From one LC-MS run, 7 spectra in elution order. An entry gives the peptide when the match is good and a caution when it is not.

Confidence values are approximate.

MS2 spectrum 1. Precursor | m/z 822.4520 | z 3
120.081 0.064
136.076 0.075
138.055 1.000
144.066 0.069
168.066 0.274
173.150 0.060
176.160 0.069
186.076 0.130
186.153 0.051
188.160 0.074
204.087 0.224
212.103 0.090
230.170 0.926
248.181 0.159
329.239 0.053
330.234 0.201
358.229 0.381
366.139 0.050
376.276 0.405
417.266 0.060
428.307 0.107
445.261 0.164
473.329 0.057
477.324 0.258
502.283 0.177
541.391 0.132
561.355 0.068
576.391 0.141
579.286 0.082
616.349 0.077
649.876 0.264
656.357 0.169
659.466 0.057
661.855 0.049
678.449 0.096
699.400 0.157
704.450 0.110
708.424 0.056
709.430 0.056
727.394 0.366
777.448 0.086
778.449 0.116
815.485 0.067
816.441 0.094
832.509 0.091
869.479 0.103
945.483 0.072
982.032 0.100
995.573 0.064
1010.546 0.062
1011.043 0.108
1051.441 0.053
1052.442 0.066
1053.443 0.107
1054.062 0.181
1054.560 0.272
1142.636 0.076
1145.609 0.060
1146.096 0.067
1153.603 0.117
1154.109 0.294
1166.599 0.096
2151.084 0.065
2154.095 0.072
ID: (+229.16)-QSGPGAPNLDRFYQQVTK(+229.16) selected as M+1 - secure
Modified residues: a TMT 6/10/11-plex tag on the N-terminus and a TMT 6/10/11-plex tag on K18; Formula: C104[13C]8H176N28[15N]2O32; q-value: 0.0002; Order not shown by the fragments: P4-G5, P7-D10
Annotation:
120.081 0.064 (imm(F))
136.076 0.075 (imm(Y))
138.055 1.000 (?)
144.066 0.069 (?)
168.066 0.274 (?)
173.150 0.060 (?)
176.160 0.069 (?)
186.076 0.130 (?)
186.153 0.051 (?)
188.160 0.074 (?)
204.087 0.224 (?)
212.103 0.090 (GPG internal)
230.170 0.926 (tag ion)
248.181 0.159 (?)
329.239 0.053 (?)
330.234 0.201 (a1)
358.229 0.381 (b1)
366.139 0.050 (?)
376.276 0.405 (y1)
417.266 0.060 (a2)
428.307 0.107 (?)
445.261 0.164 (b2)
473.329 0.057 (?)
477.324 0.258 (y2)
502.283 0.177 (b3)
541.391 0.132 (?)
561.355 0.068 (?)
576.391 0.141 (y3)
579.286 0.082 (?)
616.349 0.077 (?)
649.876 0.264 (y8++)
656.357 0.169 (b5)
659.466 0.057 (?)
661.855 0.049 (b11++)
678.449 0.096 (?)
699.400 0.157 (a6)
704.450 0.110 (y4)
708.424 0.056 (?)
709.430 0.056 (?)
727.394 0.366 (b6)
777.448 0.086 (?)
778.449 0.116 (?)
815.485 0.067 (y5-NH3)
816.441 0.094 (precursor-NH3+++)
832.509 0.091 (y5)
869.479 0.103 (y12++)
945.483 0.072 (?)
982.032 0.100 (y15++)
995.573 0.064 (y6)
1010.546 0.062 (y16++)
1011.043 0.108 (y16++ iso1)
1051.441 0.053 (?)
1052.442 0.066 (?)
1053.443 0.107 (?)
1054.062 0.181 (y17++)
1054.560 0.272 (y17++ iso1)
1142.636 0.076 (y7)
1145.609 0.060 (?)
1146.096 0.067 (?)
1153.603 0.117 (?)
1154.109 0.294 (?)
1166.599 0.096 (b10)
2151.084 0.065 (?)
2154.095 0.072 (?)

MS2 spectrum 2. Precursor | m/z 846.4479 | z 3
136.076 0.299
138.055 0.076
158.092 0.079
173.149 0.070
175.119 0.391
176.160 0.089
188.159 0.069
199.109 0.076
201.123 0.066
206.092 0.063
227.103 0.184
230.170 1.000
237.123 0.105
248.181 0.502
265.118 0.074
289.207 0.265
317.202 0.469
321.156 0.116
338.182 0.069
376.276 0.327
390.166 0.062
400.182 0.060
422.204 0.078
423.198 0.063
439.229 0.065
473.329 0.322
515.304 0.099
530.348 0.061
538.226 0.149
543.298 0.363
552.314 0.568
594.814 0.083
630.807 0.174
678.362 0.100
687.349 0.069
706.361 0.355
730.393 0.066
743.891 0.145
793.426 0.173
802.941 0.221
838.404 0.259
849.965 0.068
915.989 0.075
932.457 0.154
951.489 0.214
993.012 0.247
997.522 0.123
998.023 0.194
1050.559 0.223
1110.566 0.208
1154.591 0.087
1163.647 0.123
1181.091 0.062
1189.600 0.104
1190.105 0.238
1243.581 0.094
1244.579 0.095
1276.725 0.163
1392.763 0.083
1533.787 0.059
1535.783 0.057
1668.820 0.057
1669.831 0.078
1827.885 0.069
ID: (+229.16)-SPEYPEGRDIIVIGNDITYR selected as M+1 - secure
Modified residues: a TMT 6/10/11-plex tag on the N-terminus; Formula: C110[13C]4H179N28[15N]O36; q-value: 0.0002; Order not shown by the fragments: P2-E3, P5-E6, G7-D9, G14-D16
Annotation:
136.076 0.299 (imm(Y))
138.055 0.076 (?)
158.092 0.079 (y1-NH3)
173.149 0.070 (?)
175.119 0.391 (y1)
176.160 0.089 (?)
188.159 0.069 (?)
199.109 0.076 (PE-CO internal)
201.123 0.066 (?)
206.092 0.063 (?)
227.103 0.184 (PE internal)
230.170 1.000 (tag ion)
237.123 0.105 (TY-CO internal)
248.181 0.502 (?)
265.118 0.074 (TY internal)
289.207 0.265 (a1)
317.202 0.469 (b1)
321.156 0.116 (y2-NH3)
338.182 0.069 (y2)
376.276 0.327 (?)
390.166 0.062 (PEY internal)
400.182 0.060 (IGND internal)
422.204 0.078 (y3-NH3)
423.198 0.063 (?)
439.229 0.065 (y3)
473.329 0.322 (?)
515.304 0.099 (a3)
530.348 0.061 (?)
538.226 0.149 (?)
543.298 0.363 (b3)
552.314 0.568 (y4)
594.814 0.083 (?)
630.807 0.174 (b9++)
678.362 0.100 (a4)
687.349 0.069 (b10++)
706.361 0.355 (b4)
730.393 0.066 (?)
743.891 0.145 (b11++)
793.426 0.173 (b12++)
802.941 0.221 (y14++)
838.404 0.259 (y7)
849.965 0.068 (b13++)
915.989 0.075 (y16++)
932.457 0.154 (b6)
951.489 0.214 (y8)
993.012 0.247 (b16++)
997.522 0.123 (y17++)
998.023 0.194 (y17++ iso1)
1050.559 0.223 (y9)
1110.566 0.208 (y19++)
1154.591 0.087 (?)
1163.647 0.123 (y10)
1181.091 0.062 (?)
1189.600 0.104 (?)
1190.105 0.238 (?)
1243.581 0.094 (b9-NH3)
1244.579 0.095 (b9-NH3 iso1)
1276.725 0.163 (y11)
1392.763 0.083 (?)
1533.787 0.059 (?)
1535.783 0.057 (?)
1668.820 0.057 (?)
1669.831 0.078 (?)
1827.885 0.069 (?)

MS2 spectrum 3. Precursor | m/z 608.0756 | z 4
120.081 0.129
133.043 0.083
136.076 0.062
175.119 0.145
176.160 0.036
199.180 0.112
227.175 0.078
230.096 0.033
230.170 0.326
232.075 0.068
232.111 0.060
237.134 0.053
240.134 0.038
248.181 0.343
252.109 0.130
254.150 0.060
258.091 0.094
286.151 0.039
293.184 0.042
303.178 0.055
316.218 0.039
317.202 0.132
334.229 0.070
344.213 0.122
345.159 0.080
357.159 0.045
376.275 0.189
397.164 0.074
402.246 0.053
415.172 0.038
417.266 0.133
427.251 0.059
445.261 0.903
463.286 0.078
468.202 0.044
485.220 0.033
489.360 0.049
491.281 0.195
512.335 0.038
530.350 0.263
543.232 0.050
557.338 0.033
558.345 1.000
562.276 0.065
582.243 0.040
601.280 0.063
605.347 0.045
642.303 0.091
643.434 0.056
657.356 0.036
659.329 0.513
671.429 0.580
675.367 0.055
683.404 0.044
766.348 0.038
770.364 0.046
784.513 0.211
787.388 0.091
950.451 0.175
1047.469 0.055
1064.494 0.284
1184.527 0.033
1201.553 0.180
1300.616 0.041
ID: (+229.16)-SQLLLLAC(+57.02)VHNYQPC(+57.02)VQR selected as M+1 - secure
Modified residues: a TMT 6/10/11-plex tag on the N-terminus, carbamidomethylation on C8 and carbamidomethylation on C15; Formula: C103[13C]4H175N30[15N]O29S2; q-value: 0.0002; Order not shown by the fragments: A7-C8
Annotation:
120.081 0.129 (?)
133.043 0.083 (imm(C(cam)))
136.076 0.062 (imm(Y))
175.119 0.145 (y1)
176.160 0.036 (?)
199.180 0.112 (LL-CO internal)
227.175 0.078 (LL internal)
230.096 0.033 (PC(+57.02)-CO internal)
230.170 0.326 (tag ion)
232.075 0.068 (AC(+57.02) internal)
232.111 0.060 (?)
237.134 0.053 (VH internal)
240.134 0.038 (?)
248.181 0.343 (?)
252.109 0.130 (HN internal)
254.150 0.060 (?)
258.091 0.094 (PC(+57.02) internal)
286.151 0.039 (y2-NH3)
293.184 0.042 (?)
303.178 0.055 (y2)
316.218 0.039 (?)
317.202 0.132 (b1)
334.229 0.070 (?)
344.213 0.122 (?)
345.159 0.080 (LAC(+57.02) internal)
357.159 0.045 (PC(+57.02)V internal)
376.275 0.189 (?)
397.164 0.074 (C(+57.02)VH internal)
402.246 0.053 (y3)
415.172 0.038 (HNY internal)
417.266 0.133 (a2)
427.251 0.059 (b2-H2O)
445.261 0.903 (b2)
463.286 0.078 (?)
468.202 0.044 (AC(+57.02)VH internal)
485.220 0.033 (QPC(+57.02)V internal)
489.360 0.049 (?)
491.281 0.195 (?)
512.335 0.038 (?)
530.350 0.263 (a3)
543.232 0.050 (HNYQ internal)
557.338 0.033 (?)
558.345 1.000 (b3)
562.276 0.065 (y4)
582.243 0.040 (?)
601.280 0.063 (y9++)
605.347 0.045 (?)
642.303 0.091 (y5-NH3)
643.434 0.056 (a4)
657.356 0.036 (?)
659.329 0.513 (y5)
671.429 0.580 (b4)
675.367 0.055 (?)
683.404 0.044 (?)
766.348 0.038 (y12++)
770.364 0.046 (y6-NH3)
784.513 0.211 (b5)
787.388 0.091 (y6)
950.451 0.175 (y7)
1047.469 0.055 (y8-NH3)
1064.494 0.284 (y8)
1184.527 0.033 (y9-NH3)
1201.553 0.180 (y9)
1300.616 0.041 (y10)

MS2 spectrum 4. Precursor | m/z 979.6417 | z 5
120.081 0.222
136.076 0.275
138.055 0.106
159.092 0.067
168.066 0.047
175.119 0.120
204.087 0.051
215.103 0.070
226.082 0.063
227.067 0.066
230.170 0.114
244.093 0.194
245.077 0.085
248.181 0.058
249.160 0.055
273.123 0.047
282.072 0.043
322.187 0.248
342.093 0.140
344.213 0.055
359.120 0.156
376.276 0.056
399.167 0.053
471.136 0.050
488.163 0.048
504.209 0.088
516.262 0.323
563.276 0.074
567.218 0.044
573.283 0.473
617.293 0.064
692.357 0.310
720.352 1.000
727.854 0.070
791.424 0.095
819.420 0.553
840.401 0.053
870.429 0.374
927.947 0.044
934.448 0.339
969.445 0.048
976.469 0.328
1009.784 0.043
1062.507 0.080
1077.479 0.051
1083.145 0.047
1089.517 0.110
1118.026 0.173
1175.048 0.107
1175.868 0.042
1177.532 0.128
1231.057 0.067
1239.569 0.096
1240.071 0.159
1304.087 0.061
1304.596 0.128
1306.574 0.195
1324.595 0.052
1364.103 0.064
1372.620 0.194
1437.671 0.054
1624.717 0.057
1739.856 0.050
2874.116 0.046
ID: (+229.16)-NGDGFVDQDEYIADM(+15.99)FSHEENGPEPDWVLSEREQFNEFR selected as M+1 - probable
Modified residues: a TMT 6/10/11-plex tag on the N-terminus and oxidation on M15; Formula: C211[13C]4H303N54[15N]O75S; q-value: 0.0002; Order not shown by the fragments: G2-D3, Y11-S17, P23-E24, W27-V28, L29-E31, Q34-E37
Annotation:
120.081 0.222 (imm(F))
136.076 0.275 (imm(Y))
138.055 0.106 (?)
159.092 0.067 (imm(W))
168.066 0.047 (?)
175.119 0.120 (y1)
204.087 0.051 (?)
215.103 0.070 (VD internal)
226.082 0.063 (?)
227.067 0.066 (DE-H2O internal)
230.170 0.114 (tag ion)
244.093 0.194 (DQ internal)
245.077 0.085 (DE internal)
248.181 0.058 (?)
249.160 0.055 (?)
273.123 0.047 (?)
282.072 0.043 (?)
322.187 0.248 (y2)
342.093 0.140 (?)
344.213 0.055 (b1)
359.120 0.156 (DQD internal)
376.276 0.056 (?)
399.167 0.053 (PDW internal)
471.136 0.050 (?)
488.163 0.048 (DQDE internal)
504.209 0.088 (?)
516.262 0.323 (b3)
563.276 0.074 (y8++)
567.218 0.044 (?)
573.283 0.473 (b4)
617.293 0.064 (?)
692.357 0.310 (a5)
720.352 1.000 (b5)
727.854 0.070 (y11++)
791.424 0.095 (a6)
819.420 0.553 (b6)
840.401 0.053 (y6)
870.429 0.374 (y13++)
927.947 0.044 (y14++)
934.448 0.339 (b7)
969.445 0.048 (y7)
976.469 0.328 (y15++)
1009.784 0.043 (?)
1062.507 0.080 (b8)
1077.479 0.051 (?)
1083.145 0.047 (?)
1089.517 0.110 (y17++)
1118.026 0.173 (y18++)
1175.048 0.107 (y19++)
1175.868 0.042 (?)
1177.532 0.128 (b9)
1231.057 0.067 (y20-NH3++)
1239.569 0.096 (y20++)
1240.071 0.159 (y20++ iso1)
1304.087 0.061 (y21++)
1304.596 0.128 (y21++ iso1)
1306.574 0.195 (b10)
1324.595 0.052 (y10-NH3)
1364.103 0.064 (y22-NH3++)
1372.620 0.194 (y22++)
1437.671 0.054 (y11-NH3)
1624.717 0.057 (?)
1739.856 0.050 (y13)
2874.116 0.046 (?)

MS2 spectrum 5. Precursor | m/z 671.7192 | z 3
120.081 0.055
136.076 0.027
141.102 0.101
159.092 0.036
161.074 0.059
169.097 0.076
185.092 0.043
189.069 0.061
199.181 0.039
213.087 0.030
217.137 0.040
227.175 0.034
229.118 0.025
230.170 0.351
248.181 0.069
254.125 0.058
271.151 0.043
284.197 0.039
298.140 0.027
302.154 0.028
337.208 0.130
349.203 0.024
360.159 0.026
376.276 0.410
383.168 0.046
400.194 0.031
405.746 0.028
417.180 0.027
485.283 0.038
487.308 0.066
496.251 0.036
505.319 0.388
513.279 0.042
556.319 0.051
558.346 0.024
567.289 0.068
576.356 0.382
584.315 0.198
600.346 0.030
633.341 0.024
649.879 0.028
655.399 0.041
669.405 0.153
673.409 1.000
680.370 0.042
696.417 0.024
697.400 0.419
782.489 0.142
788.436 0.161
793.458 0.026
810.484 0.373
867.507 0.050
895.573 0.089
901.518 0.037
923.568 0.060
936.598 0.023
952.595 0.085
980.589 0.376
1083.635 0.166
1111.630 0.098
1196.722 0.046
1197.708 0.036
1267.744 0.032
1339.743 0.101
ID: unassigned

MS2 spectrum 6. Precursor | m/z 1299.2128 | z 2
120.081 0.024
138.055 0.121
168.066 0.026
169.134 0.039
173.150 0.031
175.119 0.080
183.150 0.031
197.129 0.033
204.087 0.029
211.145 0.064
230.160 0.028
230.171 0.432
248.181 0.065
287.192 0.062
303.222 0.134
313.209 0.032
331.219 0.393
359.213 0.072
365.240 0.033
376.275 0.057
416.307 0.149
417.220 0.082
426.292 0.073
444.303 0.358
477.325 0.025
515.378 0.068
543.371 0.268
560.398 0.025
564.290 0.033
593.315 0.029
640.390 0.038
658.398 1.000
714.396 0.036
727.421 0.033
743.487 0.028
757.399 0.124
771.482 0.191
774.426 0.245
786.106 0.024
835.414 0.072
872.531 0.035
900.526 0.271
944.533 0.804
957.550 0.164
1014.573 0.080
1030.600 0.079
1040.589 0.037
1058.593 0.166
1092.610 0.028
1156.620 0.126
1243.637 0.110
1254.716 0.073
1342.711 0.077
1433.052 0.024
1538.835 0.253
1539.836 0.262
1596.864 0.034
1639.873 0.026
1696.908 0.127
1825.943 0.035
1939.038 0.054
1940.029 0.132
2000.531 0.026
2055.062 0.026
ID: (+229.16)-TIVDLEGTPVVSPDGLPLFGQGR selected as M+1 - secure
Modified residues: a TMT 6/10/11-plex tag on the N-terminus; Formula: C114[13C]4H191N28[15N]O36; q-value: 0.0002; Order not shown by the fragments: P9-V10, P13-D14, G15-L16, P17-L18, G20-G22
Annotation:
120.081 0.024 (imm(F))
138.055 0.121 (?)
168.066 0.026 (?)
169.134 0.039 (PV-CO internal)
173.150 0.031 (?)
175.119 0.080 (y1)
183.150 0.031 (LP-CO internal)
197.129 0.033 (PV internal)
204.087 0.029 (?)
211.145 0.064 (LP internal)
230.160 0.028 (?)
230.171 0.432 (tag ion)
248.181 0.065 (?)
287.192 0.062 (?)
303.222 0.134 (a1)
313.209 0.032 (?)
331.219 0.393 (b1)
359.213 0.072 (?)
365.240 0.033 (?)
376.275 0.057 (?)
416.307 0.149 (a2)
417.220 0.082 (y4)
426.292 0.073 (b2-H2O)
444.303 0.358 (b2)
477.325 0.025 (?)
515.378 0.068 (a3)
543.371 0.268 (b3)
560.398 0.025 (?)
564.290 0.033 (y5)
593.315 0.029 (?)
640.390 0.038 (b4-H2O)
658.398 1.000 (b4)
714.396 0.036 (?)
727.421 0.033 (?)
743.487 0.028 (a5)
757.399 0.124 (y7-NH3)
771.482 0.191 (b5)
774.426 0.245 (y7)
786.106 0.024 (?)
835.414 0.072 (?)
872.531 0.035 (a6)
900.526 0.271 (b6)
944.533 0.804 (y9)
957.550 0.164 (b7)
1014.573 0.080 (?)
1030.600 0.079 (a8)
1040.589 0.037 (b8-H2O)
1058.593 0.166 (b8)
1092.610 0.028 (?)
1156.620 0.126 (y11)
1243.637 0.110 (y12)
1254.716 0.073 (b10)
1342.711 0.077 (y13)
1433.052 0.024 (?)
1538.835 0.253 (y15)
1539.836 0.262 (y15 iso1)
1596.864 0.034 (?)
1639.873 0.026 (y16)
1696.908 0.127 (y17)
1825.943 0.035 (y18)
1939.038 0.054 (y19)
1940.029 0.132 (y19 iso1)
2000.531 0.026 (?)
2055.062 0.026 (?)

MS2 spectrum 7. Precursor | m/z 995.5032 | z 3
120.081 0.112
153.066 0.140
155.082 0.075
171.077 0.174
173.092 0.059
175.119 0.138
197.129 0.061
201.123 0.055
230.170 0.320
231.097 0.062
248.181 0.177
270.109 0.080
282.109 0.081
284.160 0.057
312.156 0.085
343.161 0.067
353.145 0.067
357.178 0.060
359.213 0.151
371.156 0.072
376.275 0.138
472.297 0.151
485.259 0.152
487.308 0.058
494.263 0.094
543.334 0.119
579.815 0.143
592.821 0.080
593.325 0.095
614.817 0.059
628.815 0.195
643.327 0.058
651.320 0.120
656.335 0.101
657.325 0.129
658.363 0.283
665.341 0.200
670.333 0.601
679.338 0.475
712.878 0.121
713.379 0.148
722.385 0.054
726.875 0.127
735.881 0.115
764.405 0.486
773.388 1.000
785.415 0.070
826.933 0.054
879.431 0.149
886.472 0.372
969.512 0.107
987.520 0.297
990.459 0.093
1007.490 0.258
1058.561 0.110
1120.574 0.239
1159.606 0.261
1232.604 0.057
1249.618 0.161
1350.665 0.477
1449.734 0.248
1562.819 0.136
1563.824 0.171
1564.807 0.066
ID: (+229.16)-ELADDITAM(+15.99)DTLVTELQDLSNQFR selected as M+1 - probable
Modified residues: a TMT 6/10/11-plex tag on the N-terminus and oxidation on M9; Formula: C124[13C]4H208N31[15N]O47S; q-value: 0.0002; Order not shown by the fragments: M9-T11, S20-F23
Annotation:
120.081 0.112 (imm(F))
153.066 0.140 (?)
155.082 0.075 (TA-H2O internal)
171.077 0.174 (?)
173.092 0.059 (TA internal)
175.119 0.138 (y1)
197.129 0.061 (?)
201.123 0.055 (VT internal)
230.170 0.320 (tag ion)
231.097 0.062 (TE internal)
248.181 0.177 (?)
270.109 0.080 (?)
282.109 0.081 (?)
284.160 0.057 (?)
312.156 0.085 (?)
343.161 0.067 (?)
353.145 0.067 (?)
357.178 0.060 (LQD internal)
359.213 0.151 (b1)
371.156 0.072 (?)
376.275 0.138 (?)
472.297 0.151 (b2)
485.259 0.152 (?)
487.308 0.058 (?)
494.263 0.094 (?)
543.334 0.119 (b3)
579.815 0.143 (?)
592.821 0.080 (?)
593.325 0.095 (?)
614.817 0.059 (?)
628.815 0.195 (?)
643.327 0.058 (?)
651.320 0.120 (y5)
656.335 0.101 (?)
657.325 0.129 (?)
658.363 0.283 (b4)
665.341 0.200 (?)
670.333 0.601 (?)
679.338 0.475 (?)
712.878 0.121 (?)
713.379 0.148 (?)
722.385 0.054 (?)
726.875 0.127 (?)
735.881 0.115 (?)
764.405 0.486 (y6)
773.388 1.000 (b5)
785.415 0.070 (?)
826.933 0.054 (?)
879.431 0.149 (y7)
886.472 0.372 (b6)
969.512 0.107 (b7-H2O)
987.520 0.297 (b7)
990.459 0.093 (y8-NH3)
1007.490 0.258 (y8)
1058.561 0.110 (b8)
1120.574 0.239 (y9)
1159.606 0.261 (?)
1232.604 0.057 (?)
1249.618 0.161 (y10)
1350.665 0.477 (y11)
1449.734 0.248 (y12)
1562.819 0.136 (y13)
1563.824 0.171 (y13 iso1)
1564.807 0.066 (?)

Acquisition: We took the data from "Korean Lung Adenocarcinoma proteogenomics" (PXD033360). Biological source: Homo sapiens. Sample conditions: material: lung tissue; clinical group: never-smoker lung adenocarcinoma without EGFR or ALK alteration; extract: tryptic peptides, high-pH reversed-phase fraction, global proteome; fraction: 1. The peptides come from proteins digested with trypsin. The instrument was Q Exactive, and the fragmentation method was HCD.